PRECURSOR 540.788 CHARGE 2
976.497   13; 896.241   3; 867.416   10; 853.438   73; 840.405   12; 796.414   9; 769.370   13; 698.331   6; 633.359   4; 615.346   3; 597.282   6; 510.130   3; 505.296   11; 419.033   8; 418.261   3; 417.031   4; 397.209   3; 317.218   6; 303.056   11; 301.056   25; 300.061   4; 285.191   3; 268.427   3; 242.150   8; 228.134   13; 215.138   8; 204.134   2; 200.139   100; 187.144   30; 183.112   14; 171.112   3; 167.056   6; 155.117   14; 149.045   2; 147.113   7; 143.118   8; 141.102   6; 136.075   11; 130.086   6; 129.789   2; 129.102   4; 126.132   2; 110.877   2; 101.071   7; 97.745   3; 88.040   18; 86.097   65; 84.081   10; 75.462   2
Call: NIGYQSTLGK
Probability: 0.99
Competing matches: n/a
Mods: none; Formula: C47H77N13O16; Backbone bonds with an ion: 8 of 9; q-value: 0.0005; Measured neutral mass: 1079.561 Da
Assigned peaks: Imm-K-NH3 at 84.081 | Imm-L/I at 86.097 | Imm-Q at 101.071 | y1-H2O at 129.102 | y1-NH3 at 130.086 | Imm-Y at 136.075 | int. IG-CO at 143.118 | y1 at 147.113 | int. IG at 171.112 | int. TL-CO at 187.144 | a2 at 200.139 | y2 at 204.134 | int. TL at 215.138 | b2 at 228.134 | y3 at 317.218 | y4 at 418.261 | y5 at 505.296 | y6-H2O at 615.346 | y6 at 633.359 | y7 at 796.414 | y8 at 853.438

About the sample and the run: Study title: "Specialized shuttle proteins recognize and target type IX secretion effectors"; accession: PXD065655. organism=Flavobacterium johnsoniae. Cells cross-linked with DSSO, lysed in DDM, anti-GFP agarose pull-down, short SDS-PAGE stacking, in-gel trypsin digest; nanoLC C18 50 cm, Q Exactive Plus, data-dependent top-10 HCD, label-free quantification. Conditions of this sample: strain: CJ1827 (streptomycin-resistant derivative of ATCC 17061); material: cell lysate; medium: Casitone Yeast Extract (CYE); extract: anti-GFP co-immunoprecipitation after DSSO cross-linking. Peptides were produced with trypsin as the protease. The mass spectrometer used for acquisition was Q Exactive Plus. Peaks come from MaxQuant's processed lists, in which most multiply charged fragments are given as 1+.